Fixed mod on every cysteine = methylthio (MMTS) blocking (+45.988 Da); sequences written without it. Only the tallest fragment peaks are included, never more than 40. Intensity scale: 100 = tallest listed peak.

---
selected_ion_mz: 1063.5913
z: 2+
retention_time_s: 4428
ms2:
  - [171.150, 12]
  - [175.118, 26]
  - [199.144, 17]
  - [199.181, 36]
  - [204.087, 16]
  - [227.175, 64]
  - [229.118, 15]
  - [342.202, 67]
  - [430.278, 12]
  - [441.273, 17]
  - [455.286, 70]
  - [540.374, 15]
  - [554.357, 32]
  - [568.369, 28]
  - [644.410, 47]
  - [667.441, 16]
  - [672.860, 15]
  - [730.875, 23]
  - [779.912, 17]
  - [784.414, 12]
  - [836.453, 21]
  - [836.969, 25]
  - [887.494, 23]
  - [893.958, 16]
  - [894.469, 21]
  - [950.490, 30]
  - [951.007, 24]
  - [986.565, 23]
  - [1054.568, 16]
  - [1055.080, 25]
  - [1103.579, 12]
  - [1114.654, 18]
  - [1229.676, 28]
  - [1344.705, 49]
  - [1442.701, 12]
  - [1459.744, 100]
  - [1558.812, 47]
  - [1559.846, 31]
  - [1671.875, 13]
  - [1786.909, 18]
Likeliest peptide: ILIDLVN(+0.98)DDKVQDTLAALR
Probability: 99%
Mods: deamidation on N7
Mass error: +2.3 ppm
Share of listed intensity explained: 80%
Source protein: Uncharacterized protein LOC103508016 (LOC103508016, A0A1S3CZ45)
Location: 69-87
Measured neutral mass: 2125.168 Da
Residues the ladder does not order: Q12-D13, T14-L15, A16-L18
Peak identities: 175.118 (y1) | 199.181 (a2) | 227.175 (b2) | 229.118 (internal ID) | 342.202 (internal LID) | 430.278 (y4) | 441.273 (internal IDLV) | 455.286 (b4) | 540.374 (a5) | 568.369 (b5) | 644.410 (y6) | 667.441 (b6) | 672.860 (y12++) | 779.912 (y14++) | 836.453 (y15++) | 887.494 (y8) | 893.958 (y16++) | 950.490 (y17++) | 986.565 (y9) | 1054.568 (parent-H2O++) | 1055.080 (parent-NH3++) | 1114.654 (y10) | 1229.676 (y11) | 1344.705 (y12) | 1442.701 (y13-NH3) | 1459.744 (y13) | 1558.812 (y14) | 1671.875 (y15) | 1786.909 (y16)

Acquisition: Species sampled: Diaphorina citri. Digestion protease: trypsin. The mass spectrometer was Q Exactive.